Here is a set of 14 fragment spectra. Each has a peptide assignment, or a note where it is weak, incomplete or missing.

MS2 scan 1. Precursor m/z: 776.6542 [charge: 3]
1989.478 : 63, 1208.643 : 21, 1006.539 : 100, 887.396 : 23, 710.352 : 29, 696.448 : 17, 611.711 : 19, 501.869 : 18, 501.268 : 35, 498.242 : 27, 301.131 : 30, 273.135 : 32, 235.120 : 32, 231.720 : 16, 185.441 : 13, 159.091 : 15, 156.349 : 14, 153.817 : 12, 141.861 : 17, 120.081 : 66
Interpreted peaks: 120.081 Imm-F | 273.135 a2 | 301.131 b2 | 710.352 y6-CH4SO | 498.242 y4 | 159.091 Imm-W
Hits:
- NWNPHPEEFNC(cam)EEFFGM(ox)K, probability 0.60

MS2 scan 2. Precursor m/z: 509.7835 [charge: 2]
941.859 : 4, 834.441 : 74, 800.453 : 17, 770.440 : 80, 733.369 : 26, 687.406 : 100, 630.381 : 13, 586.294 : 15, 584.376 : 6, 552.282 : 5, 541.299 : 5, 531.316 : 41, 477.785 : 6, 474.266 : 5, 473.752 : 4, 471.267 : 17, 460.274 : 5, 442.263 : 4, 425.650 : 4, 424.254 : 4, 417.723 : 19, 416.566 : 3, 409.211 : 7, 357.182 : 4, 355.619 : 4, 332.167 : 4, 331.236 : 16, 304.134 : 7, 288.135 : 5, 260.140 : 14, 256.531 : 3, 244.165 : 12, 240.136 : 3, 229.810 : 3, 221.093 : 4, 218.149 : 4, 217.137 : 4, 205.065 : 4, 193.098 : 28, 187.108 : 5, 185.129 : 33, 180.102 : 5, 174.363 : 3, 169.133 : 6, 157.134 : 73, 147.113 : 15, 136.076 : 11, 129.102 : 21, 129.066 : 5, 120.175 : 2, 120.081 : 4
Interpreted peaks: 687.406 y7 | 770.440 y8-CH4SO | 834.441 y8 | 157.134 a2 | 531.316 y5 | 185.129 b2 | 129.102 y1-H2O | 417.723 y8^2 | 331.236 y3 | 147.113 y1 | 630.381 y6 | 304.134 internal-M(ox)GV | 409.211 y8-NH3^2 | 477.785 parent-CH4SO^2 | 460.274 y4 | 474.266 y9^2 | 332.167 b3 | 424.254 b5-CH4SO | 205.065 internal-M(ox)G | 218.149 y2 | 442.263 y4-H2O
Hits:
- ALM(ox)GVAELAK, probability 0.99
Explained intensity: 70%

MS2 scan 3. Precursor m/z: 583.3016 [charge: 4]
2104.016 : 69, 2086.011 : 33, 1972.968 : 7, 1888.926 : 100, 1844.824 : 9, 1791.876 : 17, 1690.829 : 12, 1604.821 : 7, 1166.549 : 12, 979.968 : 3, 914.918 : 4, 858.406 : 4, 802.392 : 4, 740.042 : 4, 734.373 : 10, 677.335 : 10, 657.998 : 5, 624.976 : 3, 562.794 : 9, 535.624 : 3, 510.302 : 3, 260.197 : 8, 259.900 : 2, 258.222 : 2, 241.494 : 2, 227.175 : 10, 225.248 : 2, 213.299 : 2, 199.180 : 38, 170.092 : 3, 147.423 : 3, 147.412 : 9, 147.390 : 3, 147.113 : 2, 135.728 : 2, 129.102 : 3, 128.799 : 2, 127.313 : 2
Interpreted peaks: 1888.926 y17 | 2104.016 y20 | 199.180 a2 | 2086.011 y20-H2O | 1791.876 y16 | 1690.829 y15 | 227.175 b2 | 677.335 y12^2 | 562.794 y9^2 | 260.197 y2 | 129.102 y1-H2O | 147.113 y1
Hits:
- LLGGTPTSHIGGDAENRHQEIK, probability 0.90
Explained intensity: 74%

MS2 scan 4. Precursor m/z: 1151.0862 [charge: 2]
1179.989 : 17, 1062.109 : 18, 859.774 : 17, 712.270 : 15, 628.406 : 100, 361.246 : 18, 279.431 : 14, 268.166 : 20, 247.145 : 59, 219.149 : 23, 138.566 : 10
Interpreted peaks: 628.406 y6 | 247.145 b2 | 219.149 a2 | 268.166 internal-PAV | 361.246 y3
Hits:
- VFVQAGQQNADNWSQPAVITK, probability 0.60

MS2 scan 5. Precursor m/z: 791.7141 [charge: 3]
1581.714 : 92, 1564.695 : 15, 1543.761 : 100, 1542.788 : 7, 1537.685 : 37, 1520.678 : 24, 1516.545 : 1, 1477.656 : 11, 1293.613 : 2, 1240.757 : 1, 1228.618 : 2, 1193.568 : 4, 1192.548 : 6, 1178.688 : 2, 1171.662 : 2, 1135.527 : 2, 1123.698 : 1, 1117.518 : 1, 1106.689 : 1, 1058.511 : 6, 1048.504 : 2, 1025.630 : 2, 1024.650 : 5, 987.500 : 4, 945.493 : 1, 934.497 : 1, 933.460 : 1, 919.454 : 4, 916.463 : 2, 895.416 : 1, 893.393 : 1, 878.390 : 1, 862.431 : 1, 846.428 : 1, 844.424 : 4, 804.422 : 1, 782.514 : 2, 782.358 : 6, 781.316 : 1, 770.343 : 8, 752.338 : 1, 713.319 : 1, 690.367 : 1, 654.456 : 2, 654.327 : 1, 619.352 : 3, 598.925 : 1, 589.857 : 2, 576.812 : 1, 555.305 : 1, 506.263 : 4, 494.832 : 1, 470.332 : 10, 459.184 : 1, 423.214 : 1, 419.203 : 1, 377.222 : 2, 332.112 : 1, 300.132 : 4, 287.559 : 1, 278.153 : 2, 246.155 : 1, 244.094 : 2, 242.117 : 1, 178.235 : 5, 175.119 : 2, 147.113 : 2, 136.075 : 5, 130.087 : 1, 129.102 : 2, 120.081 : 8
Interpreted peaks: 120.081 Imm-F | 1192.548 y11 | 136.075 Imm-Y | 844.424 b8-H2O | 919.454 y8 | 506.263 y4 | 619.352 y5 | 147.113 y1 | 278.153 y2 | 1293.613 y12 | 377.222 y3 | 1135.527 y10 | 129.102 y1-H2O | 1048.504 y9 | 804.422 y7 | 862.431 b8 | 933.460 b9 | 130.087 y1-NH3 | 1117.518 y10-H2O
Hits:
- YPTLNTATAFTGSEDNALEVMK, probability 0.90
Explained intensity: 12%

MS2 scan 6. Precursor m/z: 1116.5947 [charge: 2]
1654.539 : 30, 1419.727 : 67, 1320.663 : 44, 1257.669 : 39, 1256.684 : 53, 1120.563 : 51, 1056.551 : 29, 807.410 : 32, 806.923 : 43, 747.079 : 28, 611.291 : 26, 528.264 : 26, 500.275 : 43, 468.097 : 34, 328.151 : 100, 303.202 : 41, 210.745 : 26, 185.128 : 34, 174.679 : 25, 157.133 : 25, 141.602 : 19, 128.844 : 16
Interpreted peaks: 328.151 internal-TPE | 1256.684 y12-CH4SO | 1120.563 y10 | 303.202 y3 | 185.128 b2 | 528.264 internal-PETSL | 157.133 a2
Hits:
- ALTPETSLVSIM(ox)TVNNEIGVK, probability 0.90
Explained intensity: 40%

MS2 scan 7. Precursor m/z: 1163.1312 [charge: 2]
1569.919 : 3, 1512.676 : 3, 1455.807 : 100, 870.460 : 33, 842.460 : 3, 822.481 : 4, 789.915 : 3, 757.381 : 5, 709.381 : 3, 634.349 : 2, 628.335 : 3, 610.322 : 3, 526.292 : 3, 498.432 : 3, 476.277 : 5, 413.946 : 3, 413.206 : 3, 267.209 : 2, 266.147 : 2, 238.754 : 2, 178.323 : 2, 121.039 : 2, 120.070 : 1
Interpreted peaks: 1455.807 y14 | 870.460 b8 | 757.381 b7 | 476.277 y4 | 628.335 b6 | 413.206 internal-EPSV | 610.322 b6-H2O | 789.915 b15^2 | 526.292 internal-PSVEI | 634.349 y6
Hits:
- KSEPSVEIPPTATQLLSASIEK, probability 0.90
Explained intensity: 83%

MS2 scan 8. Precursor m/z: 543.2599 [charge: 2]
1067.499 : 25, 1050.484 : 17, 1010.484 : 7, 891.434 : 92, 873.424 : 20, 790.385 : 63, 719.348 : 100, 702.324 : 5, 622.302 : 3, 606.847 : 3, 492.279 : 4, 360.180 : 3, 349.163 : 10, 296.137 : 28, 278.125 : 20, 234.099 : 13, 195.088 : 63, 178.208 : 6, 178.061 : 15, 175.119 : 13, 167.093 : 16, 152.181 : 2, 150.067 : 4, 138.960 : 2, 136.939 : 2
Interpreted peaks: 719.348 y6 | 891.434 y8 | 195.088 b2 | 790.385 y7 | 296.137 b3 | 278.125 b3-H2O | 873.424 y8-H2O | 167.093 a2 | 175.119 y1 | 349.163 b4-H2O | 1010.484 y9-H2O | 702.324 y6-NH3 | 622.302 y5 | 360.180 y6^2
Hits:
- GHTAPFGNER, probability 0.99
Explained intensity: 83%

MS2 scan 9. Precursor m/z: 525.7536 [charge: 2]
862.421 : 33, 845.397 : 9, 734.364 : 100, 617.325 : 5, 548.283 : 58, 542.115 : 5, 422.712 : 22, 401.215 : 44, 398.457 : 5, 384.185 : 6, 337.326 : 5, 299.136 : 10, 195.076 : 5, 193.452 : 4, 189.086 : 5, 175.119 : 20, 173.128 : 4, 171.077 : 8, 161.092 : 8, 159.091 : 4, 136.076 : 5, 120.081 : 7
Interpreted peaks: 734.364 y5 | 548.283 y4 | 401.215 y3 | 862.421 y6 | 422.712 y6-H2O^2 | 175.119 y1 | 299.136 b3-H2O | 845.397 y6-NH3 | 171.077 b2-H2O | 161.092 a2 | 120.081 Imm-F | 384.185 y3-NH3 | 189.086 b2 | 159.091 Imm-W
Hits:
- STQWFPER, probability 0.99
Explained intensity: 90%

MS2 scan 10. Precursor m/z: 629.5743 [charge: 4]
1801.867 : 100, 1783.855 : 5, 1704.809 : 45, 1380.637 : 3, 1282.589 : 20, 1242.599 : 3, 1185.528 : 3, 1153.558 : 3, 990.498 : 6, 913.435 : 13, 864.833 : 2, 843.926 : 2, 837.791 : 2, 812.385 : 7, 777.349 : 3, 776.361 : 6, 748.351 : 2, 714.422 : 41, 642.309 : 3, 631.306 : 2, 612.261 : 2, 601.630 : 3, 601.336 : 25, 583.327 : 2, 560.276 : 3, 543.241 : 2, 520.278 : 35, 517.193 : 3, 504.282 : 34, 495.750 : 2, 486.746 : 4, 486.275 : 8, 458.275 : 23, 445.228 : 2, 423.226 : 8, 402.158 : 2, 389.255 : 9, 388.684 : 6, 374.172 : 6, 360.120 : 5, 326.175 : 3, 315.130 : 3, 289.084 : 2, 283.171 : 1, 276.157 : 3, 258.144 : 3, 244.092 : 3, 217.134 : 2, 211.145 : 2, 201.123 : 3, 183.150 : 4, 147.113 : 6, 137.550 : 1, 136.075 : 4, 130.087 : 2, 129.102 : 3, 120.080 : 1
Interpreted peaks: 1801.867 y15 | 1704.809 y14 | 714.422 b6 | 520.278 y4 | 504.282 b4 | 601.336 b5 | 913.435 y7 | 389.255 b3 | 423.226 y3 | 486.275 b4-H2O | 812.385 y6 | 147.113 y1 | 374.172 internal-EPF | 1783.855 y15-H2O | 183.150 internal-PL-CO | 136.075 Imm-Y | 276.157 y2 | 129.102 y1-H2O | 258.144 y2-H2O | 1242.599 y10 | 211.145 internal-PL | 583.327 b5-H2O | 631.306 y5-H2O | 130.087 y1-NH3 | 120.080 Imm-F
Hits:
- KFIDPLPPIDHSEITYEPFEK, probability 0.99
Explained intensity: 74%

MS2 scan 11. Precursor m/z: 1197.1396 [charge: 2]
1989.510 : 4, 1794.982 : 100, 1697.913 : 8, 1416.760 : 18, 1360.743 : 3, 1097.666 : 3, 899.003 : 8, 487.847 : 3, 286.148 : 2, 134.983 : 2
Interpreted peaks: 1794.982 y17 | 1416.760 y13 | 1697.913 y16
Hits:
- LDGAELPPAIGFDVLENVSLPAR, probability 0.60

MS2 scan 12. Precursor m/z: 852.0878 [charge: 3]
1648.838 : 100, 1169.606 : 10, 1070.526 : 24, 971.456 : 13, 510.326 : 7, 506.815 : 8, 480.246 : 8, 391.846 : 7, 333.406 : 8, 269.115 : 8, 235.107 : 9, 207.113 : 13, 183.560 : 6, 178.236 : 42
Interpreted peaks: 1648.838 y15 | 1070.526 y9 | 207.113 a2 | 971.456 y8 | 1169.606 y10 | 235.107 b2 | 480.246 internal-PGPDL
Hits:
- SFQESLVDPGPDLVVC(cam)DEGHLLK, probability 0.60

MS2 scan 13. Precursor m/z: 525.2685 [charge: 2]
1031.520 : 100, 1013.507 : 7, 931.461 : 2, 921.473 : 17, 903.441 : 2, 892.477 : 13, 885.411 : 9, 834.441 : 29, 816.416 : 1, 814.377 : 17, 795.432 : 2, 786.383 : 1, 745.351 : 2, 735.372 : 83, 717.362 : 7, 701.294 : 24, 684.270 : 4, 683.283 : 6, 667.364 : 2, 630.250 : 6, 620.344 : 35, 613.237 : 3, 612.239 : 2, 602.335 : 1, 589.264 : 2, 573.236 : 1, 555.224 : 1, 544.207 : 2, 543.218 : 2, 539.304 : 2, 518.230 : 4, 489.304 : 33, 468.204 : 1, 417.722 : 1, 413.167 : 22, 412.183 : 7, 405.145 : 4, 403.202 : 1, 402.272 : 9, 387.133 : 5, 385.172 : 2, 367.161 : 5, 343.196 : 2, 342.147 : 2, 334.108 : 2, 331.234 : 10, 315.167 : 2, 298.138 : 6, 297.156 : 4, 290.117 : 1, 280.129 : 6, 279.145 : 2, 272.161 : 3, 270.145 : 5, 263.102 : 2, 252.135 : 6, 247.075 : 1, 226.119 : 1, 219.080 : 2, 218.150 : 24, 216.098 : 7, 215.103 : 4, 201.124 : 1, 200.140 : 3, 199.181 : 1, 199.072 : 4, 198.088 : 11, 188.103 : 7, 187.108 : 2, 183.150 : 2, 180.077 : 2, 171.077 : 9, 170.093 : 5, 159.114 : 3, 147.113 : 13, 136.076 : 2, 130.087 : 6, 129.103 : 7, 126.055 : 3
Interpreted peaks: 735.372 y7 | 620.344 y6 | 489.304 y5 | 834.441 y8 | 218.150 y2 | 701.294 b7-H2O | 413.167 b4-NH3 | 814.377 b8-H2O | 921.473 y9 | 147.113 y1 | 198.088 b2-H2O | 331.234 y3 | 885.411 b9-H2O | 402.272 y4 | 216.098 b2 | 129.103 y1-H2O | 412.183 b4-H2O | 717.362 y7-H2O | 188.103 a2 | 130.087 y1-NH3 | 630.250 b6-H2O | 298.138 b3-NH3 | 199.072 b2-NH3 | 215.103 internal-VD | 297.156 b3-H2O | 405.145 internal-DMSA | 200.140 y2-H2O | 272.161 internal-SAL | 159.114 internal-SV-CO | 544.207 b5-NH3 | 219.080 internal-MS | 343.196 internal-SALA | 334.108 internal-DMS | 187.108 internal-SV | 315.167 b3 | 290.117 internal-MSA | 602.335 y6-H2O | 247.075 internal-DM | 403.202 internal-MSAL | 201.124 y2-NH3 | 417.722 y8^2
Hits:
- QSVDMSALAK, probability 0.99
Explained intensity: 66%

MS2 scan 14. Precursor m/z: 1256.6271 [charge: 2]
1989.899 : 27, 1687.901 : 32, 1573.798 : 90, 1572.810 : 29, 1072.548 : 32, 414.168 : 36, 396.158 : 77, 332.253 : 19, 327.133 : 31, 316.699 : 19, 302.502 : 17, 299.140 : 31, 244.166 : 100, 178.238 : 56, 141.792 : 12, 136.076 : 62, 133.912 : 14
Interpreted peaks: 244.166 y2 | 396.158 b3-H2O | 136.076 Imm-Y | 414.168 b3 | 1072.548 y9 | 299.140 a2 | 327.133 b2 | 1572.810 y14
Hits:
- YYSVANEISSNLVELQETEVPK, probability 0.60

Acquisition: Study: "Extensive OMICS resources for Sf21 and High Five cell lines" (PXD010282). Organisms in this study: Spodoptera frugiperda and Trichoplusia ni. The proteins had been digested by trypsin. The software merged each recognised isotope cluster into one peak at charge 1.